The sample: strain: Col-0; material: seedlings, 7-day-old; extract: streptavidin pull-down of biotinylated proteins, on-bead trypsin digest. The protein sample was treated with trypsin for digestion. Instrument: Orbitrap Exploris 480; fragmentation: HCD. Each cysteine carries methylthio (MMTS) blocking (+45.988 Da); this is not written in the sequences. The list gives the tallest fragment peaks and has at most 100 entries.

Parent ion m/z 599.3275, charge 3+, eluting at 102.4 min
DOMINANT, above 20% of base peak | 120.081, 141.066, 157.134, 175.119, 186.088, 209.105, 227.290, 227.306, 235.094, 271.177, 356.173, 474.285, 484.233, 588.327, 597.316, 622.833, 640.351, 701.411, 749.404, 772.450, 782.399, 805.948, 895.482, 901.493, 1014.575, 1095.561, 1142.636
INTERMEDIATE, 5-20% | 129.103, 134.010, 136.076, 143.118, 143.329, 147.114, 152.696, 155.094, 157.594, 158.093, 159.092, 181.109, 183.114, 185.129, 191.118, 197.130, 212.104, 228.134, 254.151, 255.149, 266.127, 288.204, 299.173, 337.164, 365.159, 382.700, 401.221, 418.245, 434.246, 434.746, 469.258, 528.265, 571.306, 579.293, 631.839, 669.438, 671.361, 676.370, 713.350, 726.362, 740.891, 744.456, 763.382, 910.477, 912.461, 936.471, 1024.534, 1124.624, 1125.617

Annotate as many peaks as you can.
- immonium F, 120.081
- internal-AL-CO, 157.134
- a3, 158.093
- immonium W, 159.092
- y1, 175.119
- internal-AH-CO, 181.109
- internal-AL, 185.129
- b3, 186.088
- internal-AH, 209.105
- internal-LN, 228.134
- internal-HQ, 266.127
- y2-NH3, 271.177
- y2, 288.204
- b4, 299.173
- internal-AHQ, 337.164
- internal-FAH, 356.173
- b8-H2O++, 382.700
- internal-LFAH, 469.258
- y3, 474.285
- internal-FAHQ, 484.233
- y4-NH3, 571.306
- y4, 588.327
- y10-NH3++, 631.839
- y10++, 640.351
- y5, 701.411
- y12-NH3++, 740.891
- y12++, 749.404
- y6, 772.450
- b8, 782.399
- y13++, 805.948
- b9, 895.482
- y7, 901.493
- y8, 1014.575
- b10, 1024.534
- b11, 1095.561
- y9-H2O, 1124.624
- y9-NH3, 1125.617
- y9, 1142.636

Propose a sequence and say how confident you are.
GGALFAHQLEALNWLR (high)

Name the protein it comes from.
Protein CHROMATIN REMODELING 4 (CHR4, F4KBP5), residues 686 to 701 (other genes whose proteins hold it: 3).